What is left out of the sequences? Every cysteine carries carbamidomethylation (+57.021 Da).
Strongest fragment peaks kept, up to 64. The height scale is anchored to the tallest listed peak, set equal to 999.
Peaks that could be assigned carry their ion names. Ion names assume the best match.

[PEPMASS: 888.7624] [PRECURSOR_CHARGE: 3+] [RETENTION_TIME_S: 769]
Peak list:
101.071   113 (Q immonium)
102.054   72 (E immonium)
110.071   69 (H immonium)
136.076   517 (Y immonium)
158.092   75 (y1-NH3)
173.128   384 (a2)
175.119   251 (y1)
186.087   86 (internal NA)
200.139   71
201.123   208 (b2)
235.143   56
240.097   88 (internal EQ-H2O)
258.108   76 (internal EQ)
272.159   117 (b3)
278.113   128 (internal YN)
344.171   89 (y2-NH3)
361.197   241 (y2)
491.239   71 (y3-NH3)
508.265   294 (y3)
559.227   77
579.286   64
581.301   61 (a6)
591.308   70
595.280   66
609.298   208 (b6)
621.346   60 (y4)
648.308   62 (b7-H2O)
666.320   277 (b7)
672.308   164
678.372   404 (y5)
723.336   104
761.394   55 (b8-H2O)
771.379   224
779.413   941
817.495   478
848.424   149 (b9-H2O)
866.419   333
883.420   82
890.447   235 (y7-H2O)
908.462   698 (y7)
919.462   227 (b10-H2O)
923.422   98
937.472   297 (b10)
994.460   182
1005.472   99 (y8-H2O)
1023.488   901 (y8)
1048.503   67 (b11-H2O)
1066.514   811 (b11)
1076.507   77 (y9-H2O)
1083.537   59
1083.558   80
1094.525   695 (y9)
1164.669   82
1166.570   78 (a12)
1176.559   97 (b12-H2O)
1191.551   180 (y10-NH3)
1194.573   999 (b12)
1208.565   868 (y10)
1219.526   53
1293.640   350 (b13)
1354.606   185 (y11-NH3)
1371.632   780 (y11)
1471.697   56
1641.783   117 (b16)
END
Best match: SLAAEHGLSAEQVYNADETGLFWR
Conf.: very strong
Could also be: none found
Intensity explained: 78%
Backbone bonds with an ion: 17 of 23
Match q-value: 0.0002
Precursor neutral mass: 2663.265 Da
Stretches of unproven order: S1-L2, A4-H6, L8-A10, E18-T19

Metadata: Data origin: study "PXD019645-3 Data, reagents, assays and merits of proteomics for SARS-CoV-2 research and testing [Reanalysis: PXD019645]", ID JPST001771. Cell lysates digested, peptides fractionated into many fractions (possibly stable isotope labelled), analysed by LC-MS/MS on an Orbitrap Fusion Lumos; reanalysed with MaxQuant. The proteins underwent trypsin digestion. Measurements were performed with Orbitrap Fusion Lumos as the instrument.